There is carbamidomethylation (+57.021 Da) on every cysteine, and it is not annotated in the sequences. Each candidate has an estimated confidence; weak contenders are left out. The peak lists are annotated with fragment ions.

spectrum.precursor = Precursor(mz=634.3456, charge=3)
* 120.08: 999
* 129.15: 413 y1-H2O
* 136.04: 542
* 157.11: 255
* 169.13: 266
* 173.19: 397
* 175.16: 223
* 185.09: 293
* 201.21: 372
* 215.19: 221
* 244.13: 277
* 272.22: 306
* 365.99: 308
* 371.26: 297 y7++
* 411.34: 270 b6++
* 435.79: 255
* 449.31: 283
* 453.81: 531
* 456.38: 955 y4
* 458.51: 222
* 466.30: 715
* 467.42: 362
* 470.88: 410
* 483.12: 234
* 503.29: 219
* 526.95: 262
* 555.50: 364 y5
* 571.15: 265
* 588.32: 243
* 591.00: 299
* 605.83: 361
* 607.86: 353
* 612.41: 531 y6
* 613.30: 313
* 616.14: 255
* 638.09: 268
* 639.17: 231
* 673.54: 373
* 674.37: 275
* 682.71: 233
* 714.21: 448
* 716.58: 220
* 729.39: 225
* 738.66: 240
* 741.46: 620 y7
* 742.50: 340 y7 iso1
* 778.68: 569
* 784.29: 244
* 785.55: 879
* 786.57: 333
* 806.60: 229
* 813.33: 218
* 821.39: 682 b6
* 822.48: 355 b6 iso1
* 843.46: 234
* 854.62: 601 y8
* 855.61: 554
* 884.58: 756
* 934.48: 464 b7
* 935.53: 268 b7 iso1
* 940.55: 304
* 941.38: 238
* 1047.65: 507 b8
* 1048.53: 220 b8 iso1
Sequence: LRDECM(ox)LLLEGVPVLK
How sure: 99%
PTMs: oxidation on M6
Formula: C83H145N21O25S2
Backbone bonds with an ion: 7 of 15
Protein: Cyclic nucleotide-binding domain-containing protein (TGME49_219070, S8EN17)
Location: 1567-1582
Observed mass: 1900.015 Da
Order taken from the database: L1-M6, P13-K16

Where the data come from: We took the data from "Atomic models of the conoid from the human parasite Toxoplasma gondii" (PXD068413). Sample: Toxoplasma gondii. Digestion protease: trypsin. Recorded on Orbitrap Eclipse. MS2 resolution: low (0.5 m/z tolerance).